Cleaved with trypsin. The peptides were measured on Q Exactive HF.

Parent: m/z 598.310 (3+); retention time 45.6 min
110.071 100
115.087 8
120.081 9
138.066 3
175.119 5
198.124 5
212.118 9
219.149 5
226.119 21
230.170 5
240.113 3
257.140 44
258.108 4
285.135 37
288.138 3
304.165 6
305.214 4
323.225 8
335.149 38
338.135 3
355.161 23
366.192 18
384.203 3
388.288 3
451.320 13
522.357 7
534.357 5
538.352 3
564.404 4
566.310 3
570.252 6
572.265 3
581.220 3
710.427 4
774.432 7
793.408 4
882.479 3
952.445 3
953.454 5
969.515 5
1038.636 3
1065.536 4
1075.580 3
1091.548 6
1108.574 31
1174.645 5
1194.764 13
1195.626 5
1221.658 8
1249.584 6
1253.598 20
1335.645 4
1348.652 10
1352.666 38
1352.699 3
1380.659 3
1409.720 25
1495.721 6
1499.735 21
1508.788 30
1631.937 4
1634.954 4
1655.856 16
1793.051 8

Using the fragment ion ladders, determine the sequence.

Precursor m/z 598.310, charge 3+, neutral mass 1791.908 Da.

y series, read from the C-terminus, starting from water plus a proton (19.018):
y1 175.119: +156.101 = R
y2 335.149: +160.030 = C(+57.02)
y4 882.479: +547.330 = perhaps D + K(+304.21) (order unknown)
y6 1108.574: +226.095 = perhaps E + P (order unknown)
y7 1221.658: +113.084 = L/I
y8 1352.699: +131.041 = M
y9 1409.720: +57.021 = G
y10 1508.788: +99.068 = V
y11 1655.856: +147.068 = F
Whole peptide (MH+) minus the last y ion: 137.06 = H

The b series is read from the N-terminus and starts from a proton (1.007):
b2 285.135: +284.128 = perhaps F + H (order unknown)
b3 384.203: +99.068 = V
b5 572.265: +188.062 = perhaps G + M, or S + T (order unknown)

The steps fix HFVGML<226.095><547.330>C[+57.0215]R, where a mass stands for residues that they leave open. Read L as L or I.

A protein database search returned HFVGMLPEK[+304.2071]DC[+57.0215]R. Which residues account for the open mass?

- PE: calculated 226.095, observed 226.095
- K[+304.2071]D: calculated 547.329, observed 547.330
Its calculated mass is 1791.908 Da, and the precursor gives 1791.908.

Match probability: 99%
Ions assigned: 110.07 [imm. H] | 257.14 [a2] | 335.15 [y2] | 285.14 [b2] | 1108.57 [y6] | 1508.79 [y10] | 1409.72 [y9] | 366.19 [b3-H2O] | 1655.86 [y11] | 120.08 [imm. F] | 1221.66 [y7] | 774.43 [PEK[+304.2071]D internal] | 1091.55 [y6-NH3] | 304.17 [FVG internal] | 175.12 [y1] | 305.21 [cleaved tag] | 1352.70 [y8] | 288.14 [VGM internal] | 572.27 [b5] | 882.48 [y4] | 384.20 [b3]